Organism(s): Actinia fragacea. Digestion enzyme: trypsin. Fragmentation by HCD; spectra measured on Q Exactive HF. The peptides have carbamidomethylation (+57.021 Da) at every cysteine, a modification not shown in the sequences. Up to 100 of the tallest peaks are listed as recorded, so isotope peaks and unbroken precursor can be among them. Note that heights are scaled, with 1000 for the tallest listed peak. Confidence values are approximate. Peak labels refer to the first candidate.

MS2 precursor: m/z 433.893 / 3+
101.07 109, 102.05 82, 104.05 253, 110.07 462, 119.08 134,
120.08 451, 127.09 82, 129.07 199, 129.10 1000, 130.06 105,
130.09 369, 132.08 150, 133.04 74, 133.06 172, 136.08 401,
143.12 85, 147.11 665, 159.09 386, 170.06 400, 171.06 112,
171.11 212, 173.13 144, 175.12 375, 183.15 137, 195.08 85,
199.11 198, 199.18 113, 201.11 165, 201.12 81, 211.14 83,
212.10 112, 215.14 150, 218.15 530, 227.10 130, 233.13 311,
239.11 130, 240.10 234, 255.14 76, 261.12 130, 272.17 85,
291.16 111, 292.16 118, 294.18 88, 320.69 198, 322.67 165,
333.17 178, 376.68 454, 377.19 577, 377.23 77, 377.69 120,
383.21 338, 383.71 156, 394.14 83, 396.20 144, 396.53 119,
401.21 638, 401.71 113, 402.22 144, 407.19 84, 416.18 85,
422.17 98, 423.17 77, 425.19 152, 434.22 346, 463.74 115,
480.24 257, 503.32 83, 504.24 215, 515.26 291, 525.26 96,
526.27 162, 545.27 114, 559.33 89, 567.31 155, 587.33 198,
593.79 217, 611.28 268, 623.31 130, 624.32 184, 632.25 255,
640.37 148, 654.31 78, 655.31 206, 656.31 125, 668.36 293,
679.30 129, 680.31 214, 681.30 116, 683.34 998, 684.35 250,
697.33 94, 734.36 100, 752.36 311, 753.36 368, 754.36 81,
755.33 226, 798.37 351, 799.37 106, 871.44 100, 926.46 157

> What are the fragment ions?
175.12 y1; 401.21 y3; 201.11 y3^2; 515.26 y4; 683.34 y6; 798.37 y7; 926.46 y8; 463.74 y8^2; 545.27 y9^2; 593.79 y10^2; 396.20 y10^3; 211.14 b2; 183.15 a2; 407.19 int(YKD); 504.24 int(PYKD); 102.05 imm E; 136.08 imm Y; 396.53 y10^3 M+1; 402.22 y3 M+1; 684.35 y6 M+1; 799.37 y7 M+1

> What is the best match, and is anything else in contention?
IPYKDPANPER - near certain, 99%